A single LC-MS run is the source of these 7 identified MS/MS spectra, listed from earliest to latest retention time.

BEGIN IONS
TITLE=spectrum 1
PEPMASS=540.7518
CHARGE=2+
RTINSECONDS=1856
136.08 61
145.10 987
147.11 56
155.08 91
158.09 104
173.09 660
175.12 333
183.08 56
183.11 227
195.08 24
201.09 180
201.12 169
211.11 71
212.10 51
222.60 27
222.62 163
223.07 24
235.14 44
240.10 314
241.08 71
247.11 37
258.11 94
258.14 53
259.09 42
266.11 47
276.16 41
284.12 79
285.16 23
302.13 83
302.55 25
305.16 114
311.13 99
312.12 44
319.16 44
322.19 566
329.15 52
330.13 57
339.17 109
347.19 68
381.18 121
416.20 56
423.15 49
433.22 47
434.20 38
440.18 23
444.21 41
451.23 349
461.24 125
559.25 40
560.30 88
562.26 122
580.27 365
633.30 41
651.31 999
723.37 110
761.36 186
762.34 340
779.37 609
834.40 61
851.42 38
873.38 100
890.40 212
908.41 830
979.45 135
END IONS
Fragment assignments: 175.12 y1, 322.19 y2, 451.23 y3, 580.27 y4, 651.31 y5, 779.37 y6, 908.41 y7, 979.45 y8, 173.09 b2, 302.13 b3, 158.09 y1-NH3, 305.16 y2-NH3, 433.22 y3-H2O, 434.20 y3-NH3, 562.26 y4-H2O, 633.30 y5-H2O, 761.36 y6-H2O, 762.34 y6-NH3, 381.18 y6-H2O^2, 890.40 y7-H2O, 155.08 b2-H2O, 284.12 b3-H2O, 145.10 a2, 183.08 AE-H2O internal, 201.09 AE internal, 240.10 EQ-H2O internal, 241.08 EE-H2O internal, 258.11 EQ internal, 259.09 EE internal, 311.13 AEQ-H2O internal, 312.12 AEE-H2O internal, 329.15 AEQ internal, 330.13 AEE internal
Match: TAEQAEEFR
Confidence: 0.99
Modified residues: none | Elemental formula: C45H69N13O18 | Backbone bonds with an ion: 8 of 8 | Residues the ladder does not order: none

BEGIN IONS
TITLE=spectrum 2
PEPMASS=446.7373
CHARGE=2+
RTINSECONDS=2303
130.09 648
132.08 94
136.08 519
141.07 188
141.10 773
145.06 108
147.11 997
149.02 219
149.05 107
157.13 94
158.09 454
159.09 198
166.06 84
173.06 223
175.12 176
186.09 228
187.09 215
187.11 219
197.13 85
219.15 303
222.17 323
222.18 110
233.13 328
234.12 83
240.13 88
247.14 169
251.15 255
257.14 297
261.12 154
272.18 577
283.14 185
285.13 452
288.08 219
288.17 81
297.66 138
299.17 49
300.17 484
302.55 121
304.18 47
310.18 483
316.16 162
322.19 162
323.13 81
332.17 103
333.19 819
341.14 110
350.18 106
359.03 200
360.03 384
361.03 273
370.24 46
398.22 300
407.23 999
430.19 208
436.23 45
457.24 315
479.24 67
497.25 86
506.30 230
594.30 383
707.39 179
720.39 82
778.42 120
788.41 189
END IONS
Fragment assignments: 147.11 y1, 310.18 y2, 457.24 y3, 594.30 y4, 297.66 y4^2, 707.39 y5, 778.42 y6, 186.09 b2, 299.17 b3, 436.23 b4, 130.09 y1-NH3, 158.09 a2, 322.19 AIH internal, 398.22 IHF internal, 136.08 imm(Y)
Match: NAIHFYK
Confidence: 0.99
Modified residues: none | Elemental formula: C43H61N11O10 | Backbone bonds with an ion: 6 of 6 | Residues the ladder does not order: none

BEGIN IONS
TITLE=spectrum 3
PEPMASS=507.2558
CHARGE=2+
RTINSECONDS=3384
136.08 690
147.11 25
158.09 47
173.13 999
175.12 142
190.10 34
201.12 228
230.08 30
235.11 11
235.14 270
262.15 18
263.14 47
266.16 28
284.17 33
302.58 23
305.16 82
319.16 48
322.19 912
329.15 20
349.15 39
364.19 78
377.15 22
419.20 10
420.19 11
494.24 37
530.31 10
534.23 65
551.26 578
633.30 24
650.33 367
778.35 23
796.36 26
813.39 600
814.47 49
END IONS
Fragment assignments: 175.12 y1, 322.19 y2, 494.24 y4, 551.26 y5, 650.33 y6, 813.39 y7, 201.12 b2, 364.19 b3, 158.09 y1-NH3, 305.16 y2-NH3, 419.20 y3-H2O, 420.19 y3-NH3, 534.23 y5-NH3, 633.30 y6-NH3, 796.36 y7-NH3, 173.13 a2, 230.08 GGD internal, 235.14 YV-CO internal, 263.14 YV internal, 329.15 VGGD internal, 377.15 GGDF internal, 136.08 imm(Y)
Match: SIYVGGDFR
Confidence: 0.99
Modified residues: none | Elemental formula: C46H68N12O14 | Backbone bonds with an ion: 6 of 8 | Residues the ladder does not order: S1-I2, G6-D7

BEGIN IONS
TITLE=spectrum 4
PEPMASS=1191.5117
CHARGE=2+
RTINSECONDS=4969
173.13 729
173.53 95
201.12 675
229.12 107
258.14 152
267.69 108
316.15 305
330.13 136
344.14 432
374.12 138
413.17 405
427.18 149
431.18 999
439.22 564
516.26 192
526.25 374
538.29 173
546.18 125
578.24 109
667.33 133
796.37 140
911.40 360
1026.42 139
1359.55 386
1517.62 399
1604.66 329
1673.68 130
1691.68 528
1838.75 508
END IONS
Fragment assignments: 439.22 y3, 538.29 y4, 667.33 y5, 796.37 y6, 911.40 y7, 1026.42 y8, 1359.55 y11, 1517.62 y13, 1604.66 y14, 1691.68 y15, 1838.75 y16, 201.12 b2, 316.15 b3, 431.18 b4, 258.14 y2-H2O, 1673.68 y15-H2O, 413.17 b4-H2O, 526.25 b5-H2O, 173.13 a2, 229.12 DI internal, 330.13 VDD internal, 344.14 DDI internal, 374.12 DEE internal
Match: TVDDIFSSGTGEFDDEEVYEK
Confidence: 0.99
Modified residues: none | Elemental formula: C103H148N22O43 | Backbone bonds with an ion: 14 of 20 | Residues the ladder does not order: T1-V2, G9-T10, G11-F13, Y19-K21

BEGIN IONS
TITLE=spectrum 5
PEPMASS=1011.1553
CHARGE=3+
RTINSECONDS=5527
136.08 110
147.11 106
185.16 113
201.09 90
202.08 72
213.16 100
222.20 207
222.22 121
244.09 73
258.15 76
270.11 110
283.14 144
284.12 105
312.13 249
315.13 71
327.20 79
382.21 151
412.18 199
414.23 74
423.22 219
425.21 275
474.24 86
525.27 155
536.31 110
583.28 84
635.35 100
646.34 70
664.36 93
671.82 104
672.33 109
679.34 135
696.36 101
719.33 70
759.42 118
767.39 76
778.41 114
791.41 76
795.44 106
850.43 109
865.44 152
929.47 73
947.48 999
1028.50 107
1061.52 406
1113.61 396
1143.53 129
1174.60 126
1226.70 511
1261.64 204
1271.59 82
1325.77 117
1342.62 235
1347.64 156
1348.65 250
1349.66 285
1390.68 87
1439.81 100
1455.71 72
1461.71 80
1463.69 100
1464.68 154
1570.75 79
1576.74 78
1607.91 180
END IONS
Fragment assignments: 147.11 y1, 423.22 y3, 536.31 y4, 664.36 y5, 850.43 y7, 947.48 y8, 474.24 y8^2, 1061.52 y9, 1174.60 y10, 1261.64 y11, 1390.68 y12, 1461.71 y13, 1576.74 y14, 312.13 b3, 425.21 b4, 635.35 b6, 865.44 b8, 1028.50 b9, 1143.53 b10, 1271.59 b11, 1342.62 b12, 671.82 b12^2, 1455.71 b13, 1570.75 b14, 258.15 y2-H2O, 929.47 y8-H2O, 201.09 AE internal, 244.09 DQ internal, 284.12 PGE internal, 315.13 DQA internal, 382.21 LNPG internal, 412.18 PGEQ internal, 525.27 PGEQI internal, 719.33 PLTEYD internal, 136.08 imm(Y)
Match: SSHLPLTEYDQALDAESLNPGEQIFEK
Confidence: 0.99
Modified residues: none | Elemental formula: C133H203N33O48 | Backbone bonds with an ion: 20 of 26 | Residues the ladder does not order: S1-H3, P5-L6, T7-E8, G21-E22, F25-E26

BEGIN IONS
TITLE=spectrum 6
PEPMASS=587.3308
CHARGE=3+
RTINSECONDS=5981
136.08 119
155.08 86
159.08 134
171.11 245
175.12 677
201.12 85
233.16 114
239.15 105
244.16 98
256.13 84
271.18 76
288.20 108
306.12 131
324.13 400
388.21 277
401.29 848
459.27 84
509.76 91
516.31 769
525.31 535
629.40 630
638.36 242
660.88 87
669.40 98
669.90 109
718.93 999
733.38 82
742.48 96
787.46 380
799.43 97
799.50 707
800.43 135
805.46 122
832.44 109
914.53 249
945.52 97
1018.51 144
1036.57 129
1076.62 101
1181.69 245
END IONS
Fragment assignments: 175.12 y1, 288.20 y2, 401.29 y3, 516.31 y4, 629.40 y5, 742.48 y6, 799.50 y7, 914.53 y8, 1181.69 y11, 669.40 y12^2, 718.93 y13^2, 787.46 y14^2, 525.31 y14^3, 324.13 b3, 733.38 b7, 1018.51 b10, 509.76 b10^2, 271.18 y2-NH3, 660.88 y12-NH3^2, 306.12 b3-H2O, 159.08 a2, 155.08 PG internal, 171.11 GI internal, 669.90 y12^2 isotope
Match: DAHVRPGIDGLLDILR
Confidence: 0.99
Modified residues: none | Elemental formula: C77H130N24O23 | Backbone bonds with an ion: 13 of 15 | Residues the ladder does not order: D1-A2, P6-G7

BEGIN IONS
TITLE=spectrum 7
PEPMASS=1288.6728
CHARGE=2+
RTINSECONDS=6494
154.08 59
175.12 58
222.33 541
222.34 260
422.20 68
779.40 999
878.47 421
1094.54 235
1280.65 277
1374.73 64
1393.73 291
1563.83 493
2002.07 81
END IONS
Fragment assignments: 175.12 y1, 779.40 y7, 878.47 y8, 1094.54 y10, 1280.65 y12, 1393.73 y13, 1563.83 y15, 2002.07 y20
Match: IEQGFGPNGLGILSVTDVPGYSSLR
Confidence: 0.90
Modified residues: none | Elemental formula: C115H182N30O37 | Backbone bonds with an ion: 8 of 24 | Residues the ladder does not order: I1-F5, G6-L10, G11-I12, S14-V15, T16-D17, P19-L24

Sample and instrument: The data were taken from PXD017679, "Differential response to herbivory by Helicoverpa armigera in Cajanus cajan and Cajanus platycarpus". Sample species: Cajanus cajan. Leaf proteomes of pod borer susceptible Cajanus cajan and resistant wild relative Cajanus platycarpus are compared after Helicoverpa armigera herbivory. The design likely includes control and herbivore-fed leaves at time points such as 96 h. Conditions of this sample: material: leaf. Peptides were produced with trypsin as the protease. Mass spectrometer: Q Exactive HF.